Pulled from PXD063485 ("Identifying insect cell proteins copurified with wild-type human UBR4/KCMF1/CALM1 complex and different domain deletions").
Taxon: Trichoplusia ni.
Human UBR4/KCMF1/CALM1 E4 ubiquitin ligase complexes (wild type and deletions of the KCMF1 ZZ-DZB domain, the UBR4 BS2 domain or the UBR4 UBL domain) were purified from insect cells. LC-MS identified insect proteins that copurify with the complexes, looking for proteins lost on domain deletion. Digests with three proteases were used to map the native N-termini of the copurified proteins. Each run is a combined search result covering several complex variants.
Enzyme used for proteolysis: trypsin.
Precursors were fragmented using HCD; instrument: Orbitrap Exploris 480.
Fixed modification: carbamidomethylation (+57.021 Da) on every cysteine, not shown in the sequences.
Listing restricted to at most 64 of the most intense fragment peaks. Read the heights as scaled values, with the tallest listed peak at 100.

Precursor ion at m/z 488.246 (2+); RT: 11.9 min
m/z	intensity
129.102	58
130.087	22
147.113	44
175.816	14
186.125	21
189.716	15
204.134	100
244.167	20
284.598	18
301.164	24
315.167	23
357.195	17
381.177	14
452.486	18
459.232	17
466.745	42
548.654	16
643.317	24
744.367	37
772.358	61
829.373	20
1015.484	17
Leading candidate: [+43.0058]-TRASPSEGK
Probability correct: 85%
Modified residues: carbamylation on the N-terminus; Elemental formula: C38H66N14O16; From protein: Zinc finger protein 809-like (LOC113505208, A0A7E5WTM2); Residues: 310-318; Organism: Trichoplusia ni; Order not fixed by the main ion series: T1-R2, A3-S4, P5-S6
Fragment ions: y2 at 204.134 | b7 at 772.358 | y1-H2O at 129.102 | y1 at 147.113 | a7 at 744.367 | b6 at 643.317 | b2 at 301.164 | y3-H2O at 315.167 | y1-NH3 at 130.087 | y2-H2O at 186.125 | b8 at 829.373 | b4 at 459.232